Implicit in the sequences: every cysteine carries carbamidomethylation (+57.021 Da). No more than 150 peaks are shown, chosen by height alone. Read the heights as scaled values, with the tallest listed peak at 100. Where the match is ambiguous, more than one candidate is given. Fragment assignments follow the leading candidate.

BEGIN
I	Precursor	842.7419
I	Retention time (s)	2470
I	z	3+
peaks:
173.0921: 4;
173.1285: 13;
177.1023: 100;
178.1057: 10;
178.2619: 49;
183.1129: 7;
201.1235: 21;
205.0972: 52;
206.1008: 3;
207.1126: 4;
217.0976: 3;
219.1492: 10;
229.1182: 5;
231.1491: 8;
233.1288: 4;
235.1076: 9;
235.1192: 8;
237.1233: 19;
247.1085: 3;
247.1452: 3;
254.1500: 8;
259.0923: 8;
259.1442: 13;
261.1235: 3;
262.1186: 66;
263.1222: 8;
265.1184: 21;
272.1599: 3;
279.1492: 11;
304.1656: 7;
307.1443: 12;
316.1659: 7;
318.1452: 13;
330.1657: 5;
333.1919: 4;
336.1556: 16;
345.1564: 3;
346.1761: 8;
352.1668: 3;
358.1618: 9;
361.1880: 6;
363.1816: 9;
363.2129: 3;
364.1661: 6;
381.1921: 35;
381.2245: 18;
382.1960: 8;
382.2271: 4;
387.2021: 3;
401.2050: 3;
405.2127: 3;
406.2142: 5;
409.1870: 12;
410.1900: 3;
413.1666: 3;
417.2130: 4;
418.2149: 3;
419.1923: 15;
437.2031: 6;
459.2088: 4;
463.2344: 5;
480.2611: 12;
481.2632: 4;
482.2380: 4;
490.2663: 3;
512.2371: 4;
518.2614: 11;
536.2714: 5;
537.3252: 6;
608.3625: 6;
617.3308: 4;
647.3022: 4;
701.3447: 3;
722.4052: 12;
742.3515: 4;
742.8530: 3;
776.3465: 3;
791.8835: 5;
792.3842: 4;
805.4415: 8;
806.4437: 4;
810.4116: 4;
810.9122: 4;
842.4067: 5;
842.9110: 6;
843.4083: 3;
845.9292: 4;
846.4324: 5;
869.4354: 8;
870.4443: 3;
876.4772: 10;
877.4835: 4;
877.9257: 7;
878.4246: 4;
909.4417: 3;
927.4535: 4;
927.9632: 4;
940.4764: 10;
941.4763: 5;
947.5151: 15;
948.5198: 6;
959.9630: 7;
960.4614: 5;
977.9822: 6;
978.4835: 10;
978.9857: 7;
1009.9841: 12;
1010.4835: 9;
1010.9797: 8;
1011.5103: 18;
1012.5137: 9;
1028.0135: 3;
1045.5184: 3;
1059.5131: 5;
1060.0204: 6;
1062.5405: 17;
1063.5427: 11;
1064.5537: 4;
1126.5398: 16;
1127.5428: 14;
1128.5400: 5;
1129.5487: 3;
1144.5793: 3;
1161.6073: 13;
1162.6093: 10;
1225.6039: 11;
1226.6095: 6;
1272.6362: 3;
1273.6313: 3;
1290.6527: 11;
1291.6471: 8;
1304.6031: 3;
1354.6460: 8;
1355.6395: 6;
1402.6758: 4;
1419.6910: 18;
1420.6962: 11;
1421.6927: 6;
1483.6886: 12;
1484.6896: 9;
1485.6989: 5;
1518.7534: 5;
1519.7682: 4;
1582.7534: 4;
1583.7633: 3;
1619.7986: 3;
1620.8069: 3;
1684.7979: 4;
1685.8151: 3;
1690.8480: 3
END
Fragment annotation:
177.1023: a2
178.1057: a2 13C
205.0972: b2
206.1008: b2 13C
254.1500: int. ATV-18
262.1186: b3
263.1222: b3 13C
272.1599: int. ATV
304.1656: int. GFV
318.1452: int. TYA-18
330.1657: int. TVE
336.1556: int. TYA
352.1668: int. FGF
358.1618: int. VEE
363.2129: y3-18
381.1921: a4
381.2245: y3
382.1960: a4 13C
382.2271: y3 13C
401.2050: int. ATVE
405.2127: int. GFVT
409.1870: b4
410.1900: b4 13C
437.2031: int. TYAT
459.2088: int. TVEE
537.3252: y4
608.3625: y5
722.4052: y6
742.3515: y13^2+
742.8530: y13^2+ 13C
791.8835: y14^2+
792.3842: y14^2+ 13C
805.4415: y7-64
806.4437: y7-64 13C
845.9292: y16-64^2+
846.4324: y16-64^2+ 13C
869.4354: y7
870.4443: y7 13C
876.4772: y8-64
877.4835: y8-64 13C
877.9257: y16^2+
878.4246: y16^2+ 13C
940.4764: y8
941.4763: y8 13C
947.5151: y9-64
948.5198: y9-64 13C
977.9822: y18-64^2+
978.4835: y18-64^2+ 13C
978.9857: y18-64^2+ 13C2
1009.9841: y18^2+
1010.4835: y18^2+ 13C
1010.9797: y18^2+ 13C2
1011.5103: y9
1012.5137: y9 13C
1059.5131: y19^2+
1060.0204: y19^2+ 13C
1062.5405: y10-64
1063.5427: y10-64 13C
1064.5537: y10-64 13C2
1126.5398: y10
1127.5428: y10 13C
1128.5400: y10 13C2
1129.5487: y10 13C3
1161.6073: y11-64
1162.6093: y11-64 13C
1225.6039: y11
1226.6095: y11 13C
1290.6527: y12-64
1291.6471: y12-64 13C
1354.6460: y12
1355.6395: y12 13C
1419.6910: y13-64
1420.6962: y13-64 13C
1421.6927: y13-64 13C2
1483.6886: y13
1484.6896: y13 13C
1485.6989: y13 13C2
1518.7534: y14-64
1519.7682: y14-64 13C
1582.7534: y14
1583.7633: y14 13C
1690.8480: y16-64
Match: GFGFVTYATVEEVDAAM[+15.9949]NARPHK - 99%
Elemental formula: C112H168N30O35S
Matched intensity: 65%
Cleavages seen: 17 of 22
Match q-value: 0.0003
Neutral mass: 2525.204 Da

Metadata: The analysed material came from Homo sapiens. Recorded for this sample: strain: HEK293T expressing RUNX1-Clu-Myc; genotype: overexpression of RUNX1-Clu-Myc; treatment: MG132 then Lanatoside C; dose: MG132 5 µM; time: MG132 1 h, then Lanatoside C 6 h. Enzyme: trypsin. The fragmentation method was HCD, and the measurements were made on Orbitrap Fusion Lumos.